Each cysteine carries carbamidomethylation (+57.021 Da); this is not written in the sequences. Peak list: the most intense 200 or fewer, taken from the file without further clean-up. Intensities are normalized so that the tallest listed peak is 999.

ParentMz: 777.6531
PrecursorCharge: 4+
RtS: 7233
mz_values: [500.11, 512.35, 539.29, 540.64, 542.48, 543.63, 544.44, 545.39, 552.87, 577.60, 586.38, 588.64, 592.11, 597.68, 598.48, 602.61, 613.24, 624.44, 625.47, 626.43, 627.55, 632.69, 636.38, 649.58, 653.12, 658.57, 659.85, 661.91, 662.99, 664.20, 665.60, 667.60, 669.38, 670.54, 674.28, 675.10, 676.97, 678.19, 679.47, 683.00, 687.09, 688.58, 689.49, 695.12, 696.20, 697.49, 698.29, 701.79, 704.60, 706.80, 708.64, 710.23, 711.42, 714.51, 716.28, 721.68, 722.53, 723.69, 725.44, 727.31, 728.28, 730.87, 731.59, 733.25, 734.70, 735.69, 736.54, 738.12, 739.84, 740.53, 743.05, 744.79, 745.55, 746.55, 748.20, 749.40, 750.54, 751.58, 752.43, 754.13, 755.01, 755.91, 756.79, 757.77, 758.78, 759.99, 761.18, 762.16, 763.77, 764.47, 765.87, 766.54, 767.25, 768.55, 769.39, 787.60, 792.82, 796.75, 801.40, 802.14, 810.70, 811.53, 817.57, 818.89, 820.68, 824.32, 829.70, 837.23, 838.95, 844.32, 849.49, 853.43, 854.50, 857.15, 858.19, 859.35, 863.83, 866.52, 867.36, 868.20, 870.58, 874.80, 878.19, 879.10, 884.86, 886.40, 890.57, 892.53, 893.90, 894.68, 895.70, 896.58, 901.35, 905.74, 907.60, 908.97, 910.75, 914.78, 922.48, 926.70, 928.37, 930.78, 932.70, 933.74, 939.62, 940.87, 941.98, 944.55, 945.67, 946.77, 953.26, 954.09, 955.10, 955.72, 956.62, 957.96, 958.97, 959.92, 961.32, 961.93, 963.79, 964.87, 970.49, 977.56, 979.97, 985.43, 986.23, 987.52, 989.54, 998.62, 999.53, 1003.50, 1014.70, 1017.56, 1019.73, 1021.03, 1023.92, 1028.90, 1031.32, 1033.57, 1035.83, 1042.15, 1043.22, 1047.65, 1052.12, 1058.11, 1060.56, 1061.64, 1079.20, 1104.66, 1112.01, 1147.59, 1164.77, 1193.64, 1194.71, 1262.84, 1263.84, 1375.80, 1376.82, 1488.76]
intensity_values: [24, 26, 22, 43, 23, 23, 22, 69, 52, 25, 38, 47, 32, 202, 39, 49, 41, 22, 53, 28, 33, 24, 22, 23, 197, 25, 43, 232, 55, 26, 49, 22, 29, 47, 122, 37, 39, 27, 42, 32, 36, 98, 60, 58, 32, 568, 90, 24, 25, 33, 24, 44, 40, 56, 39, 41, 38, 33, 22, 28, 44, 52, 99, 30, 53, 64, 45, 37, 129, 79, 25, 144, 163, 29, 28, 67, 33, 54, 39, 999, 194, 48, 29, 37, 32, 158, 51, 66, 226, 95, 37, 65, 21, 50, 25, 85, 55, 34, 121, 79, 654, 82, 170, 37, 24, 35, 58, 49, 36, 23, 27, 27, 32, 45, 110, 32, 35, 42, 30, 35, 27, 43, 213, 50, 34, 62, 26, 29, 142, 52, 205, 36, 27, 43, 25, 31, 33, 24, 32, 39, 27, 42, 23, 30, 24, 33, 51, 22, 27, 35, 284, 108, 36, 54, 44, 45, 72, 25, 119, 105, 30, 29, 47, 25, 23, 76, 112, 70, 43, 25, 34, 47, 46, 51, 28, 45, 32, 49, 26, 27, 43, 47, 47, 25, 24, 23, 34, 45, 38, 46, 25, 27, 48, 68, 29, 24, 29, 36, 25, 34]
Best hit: LLADKGYLDDVDGLIIAEPTGSGIYYAHK 99%
Calculated mass: 3106.5863 Da
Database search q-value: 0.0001
Protein: Probable succinyl-diaminopimelate desuccinylase (dapE, Q931I4)
Location: 148-176
Observed mass: 3106.583 Da
Stretches of unproven order: A3-D9, P19-K29
Assigned peaks:
597.68  y17³⁺ or y11²⁺
661.91  y12²⁺
688.58  b13²⁺
697.49  y13²⁺
744.79  b14²⁺ or y14-H2O²⁺
754.13  y14²⁺
801.40  b15²⁺ or y15-H2O²⁺
810.70  y15²⁺
858.19  b16²⁺ or y16-H2O²⁺
893.90  b17²⁺
895.70  y17²⁺
953.26  y18²⁺
961.32  y27³⁺
989.54  b9
1104.66  b10
1193.64  y11
1194.71  y11 M+1

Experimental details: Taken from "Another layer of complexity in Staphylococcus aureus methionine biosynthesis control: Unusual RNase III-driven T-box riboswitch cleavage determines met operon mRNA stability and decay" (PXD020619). In terms of species, the sample is from Staphylococcus aureus subsp. aureus str. Newman. The proteins underwent trypsin digestion. Ion dissociation was performed by CID. Low-resolution MS/MS; allow 0.5 m/z on fragment masses.